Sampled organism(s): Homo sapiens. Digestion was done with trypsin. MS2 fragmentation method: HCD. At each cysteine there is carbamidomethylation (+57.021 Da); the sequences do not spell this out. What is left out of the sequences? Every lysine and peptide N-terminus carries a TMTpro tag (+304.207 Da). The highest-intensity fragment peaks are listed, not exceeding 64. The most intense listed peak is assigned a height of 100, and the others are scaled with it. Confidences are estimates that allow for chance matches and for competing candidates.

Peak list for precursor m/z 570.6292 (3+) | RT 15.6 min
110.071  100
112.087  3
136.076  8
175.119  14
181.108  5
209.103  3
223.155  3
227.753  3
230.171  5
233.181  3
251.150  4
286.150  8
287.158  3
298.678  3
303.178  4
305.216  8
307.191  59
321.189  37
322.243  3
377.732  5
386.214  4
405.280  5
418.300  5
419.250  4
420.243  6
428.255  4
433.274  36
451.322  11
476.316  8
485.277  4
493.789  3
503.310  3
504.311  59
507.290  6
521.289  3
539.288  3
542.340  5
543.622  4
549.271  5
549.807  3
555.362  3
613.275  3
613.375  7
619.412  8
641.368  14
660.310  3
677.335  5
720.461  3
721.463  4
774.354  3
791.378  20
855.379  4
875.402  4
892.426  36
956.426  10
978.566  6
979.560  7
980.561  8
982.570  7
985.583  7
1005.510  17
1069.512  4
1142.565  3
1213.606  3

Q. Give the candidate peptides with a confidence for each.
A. QAHLTNQYM(+15.99)QR
Confidence: 0.99

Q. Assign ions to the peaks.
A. imm H (110.071); imm R-NH3 (112.087); imm Y (136.076); y1 (175.119); AH-CO internal (181.108); AH internal (209.103); HL-CO internal (223.155); HL internal (251.150); y2-NH3 (286.150); y2 (303.178); tag ion (305.216); b3++ (321.189); b4++ (377.732); y3-CH4SO (386.214); a1 (405.280); b5-H2O++ (419.250); b5++ (428.255); b1 (433.274); a2 (476.316); b6++ (485.277); b2 (504.311); y4 (613.275); a3 (613.375); b3 (641.368); y5-CH4SO (677.335); y6-CH4SO (791.378); y6 (855.379); y7-CH4SO (892.426); y7 (956.426); y8-CH4SO (1005.510); y8 (1069.512); y9-CH4SO (1142.565); y10-CH4SO (1213.606)

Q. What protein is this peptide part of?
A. Polyadenylate-binding protein 1 (PABPC1, P11940), residues 375 to 385.

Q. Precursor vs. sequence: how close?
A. Calc. m/z 570.6286, error +1.0 ppm.

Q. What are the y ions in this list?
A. y1, y2, y4, y6, y7 and y8.

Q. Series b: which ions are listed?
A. b1, b2, b3, b4, b5 and b6.